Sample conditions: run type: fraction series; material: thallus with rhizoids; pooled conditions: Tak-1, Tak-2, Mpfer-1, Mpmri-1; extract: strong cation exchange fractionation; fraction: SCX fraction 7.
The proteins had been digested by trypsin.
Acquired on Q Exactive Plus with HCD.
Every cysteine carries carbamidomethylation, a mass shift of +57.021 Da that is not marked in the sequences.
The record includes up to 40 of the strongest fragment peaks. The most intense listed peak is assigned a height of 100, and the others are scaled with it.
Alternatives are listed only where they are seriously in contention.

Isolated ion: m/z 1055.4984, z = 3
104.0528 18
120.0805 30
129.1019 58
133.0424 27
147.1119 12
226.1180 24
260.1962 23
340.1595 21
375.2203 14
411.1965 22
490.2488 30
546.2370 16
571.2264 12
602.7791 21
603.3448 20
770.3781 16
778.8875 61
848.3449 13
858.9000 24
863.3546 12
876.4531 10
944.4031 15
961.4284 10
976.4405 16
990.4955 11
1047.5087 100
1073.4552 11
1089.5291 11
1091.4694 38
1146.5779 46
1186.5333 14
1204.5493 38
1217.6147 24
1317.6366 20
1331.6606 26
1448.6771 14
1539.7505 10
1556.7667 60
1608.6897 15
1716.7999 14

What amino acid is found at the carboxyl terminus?
Lysine, i.e. K.

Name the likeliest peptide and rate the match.
EVKPEDDMFILMCPQNAVGNCIIDDLK (very high)

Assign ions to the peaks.
104.0528: Imm-M
120.0805: Imm-F
129.1019: y1-18
133.0424: Imm-C(cam)
147.1119: y1
226.1180: internal PQ
260.1962: y2
340.1595: internal PQN
375.2203: y3
411.1965: internal PQNA
490.2488: y4
546.2370: b9(2+)
602.7791: b10(2+)
770.3781: y14-17(2+)
778.8875: y14(2+)
858.9000: y15(2+)
876.4531: y7
944.4031: b8
990.4955: y8
1047.5087: y9
1073.4552: b9-18
1091.4694: b9
1146.5779: y10
1186.5333: b10-18
1204.5493: b10
1217.6147: y11
1317.6366: b11
1331.6606: y12
1448.6771: b12
1539.7505: y14-17
1556.7667: y14
1608.6897: b13
1716.7999: y15

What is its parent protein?
adenylate kinase (Mp_1g29550, A0AAF6AVL1), residues 458 to 484; the same sequence is also encoded elsewhere (other genes: 1).

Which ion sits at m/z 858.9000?
The ion y15(2+) gives the peak at m/z 858.9000; it corresponds to the last 15 residues (CPQNAVGNCIIDDLK), charge 2+.

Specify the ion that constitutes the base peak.
m/z 1047.5087 represents y9, namely the last 9 residues (GNCIIDDLK), charge 1+.

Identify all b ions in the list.
b8, b9, b10, b11, b12 and b13.